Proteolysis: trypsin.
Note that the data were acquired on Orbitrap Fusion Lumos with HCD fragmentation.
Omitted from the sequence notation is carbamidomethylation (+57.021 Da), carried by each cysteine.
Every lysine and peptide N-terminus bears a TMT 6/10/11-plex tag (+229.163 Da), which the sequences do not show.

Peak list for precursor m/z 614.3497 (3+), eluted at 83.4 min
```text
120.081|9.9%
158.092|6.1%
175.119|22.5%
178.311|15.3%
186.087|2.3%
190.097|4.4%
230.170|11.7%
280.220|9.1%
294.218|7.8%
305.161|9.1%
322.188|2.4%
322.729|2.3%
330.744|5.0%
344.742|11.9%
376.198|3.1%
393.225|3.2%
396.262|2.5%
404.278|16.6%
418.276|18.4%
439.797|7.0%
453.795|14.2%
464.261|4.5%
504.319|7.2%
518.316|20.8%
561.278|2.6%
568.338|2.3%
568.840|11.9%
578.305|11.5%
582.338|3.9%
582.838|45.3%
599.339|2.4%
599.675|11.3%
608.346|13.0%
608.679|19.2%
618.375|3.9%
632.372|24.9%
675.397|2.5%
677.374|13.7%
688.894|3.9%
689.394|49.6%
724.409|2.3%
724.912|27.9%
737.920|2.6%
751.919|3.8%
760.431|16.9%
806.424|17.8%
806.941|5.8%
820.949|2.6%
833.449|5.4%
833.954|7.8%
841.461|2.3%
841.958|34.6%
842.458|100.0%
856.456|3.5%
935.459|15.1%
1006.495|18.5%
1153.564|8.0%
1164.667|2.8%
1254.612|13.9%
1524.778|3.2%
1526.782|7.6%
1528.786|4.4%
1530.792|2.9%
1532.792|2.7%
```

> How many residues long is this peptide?
12 residues long.

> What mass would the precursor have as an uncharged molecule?
1840.027 Da; that is (m/z − 1.00728) times 3.

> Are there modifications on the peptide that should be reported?
No, nothing to report.

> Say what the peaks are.
  120.081 imm(F)
  158.092 y1-17
  175.119 y1
  186.087 int(NA)
  230.170 intact tag
  294.218 b1^2
  305.161 y2-17
  322.188 y2
  344.742 b2^2
  376.198 y3-17
  393.225 y3
  418.276 b3^2
  453.795 b4^2
  464.261 y4
  518.316 b5^2
  561.278 y5-17
  578.305 y5
  582.838 b6^2
  608.346 prec-18^3
  608.679 prec-17^3
  632.372 b7^2
  677.374 y6
  689.394 b8^2
  724.912 b9^2
  751.919 b10-17^2
  760.431 b10^2
  935.459 y8
  1006.495 y9
  1153.564 y10
  1164.667 b6
  1254.612 y11

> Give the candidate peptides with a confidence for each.
1) KTFAEEVNAAFR - near certain, 99%

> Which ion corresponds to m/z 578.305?
Identity of m/z 578.305: y5 - the last 5 residues (NAAFR), charge 1+.

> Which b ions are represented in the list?
b1, b2, b3, b4, b5, b6, b7, b8, b9 and b10.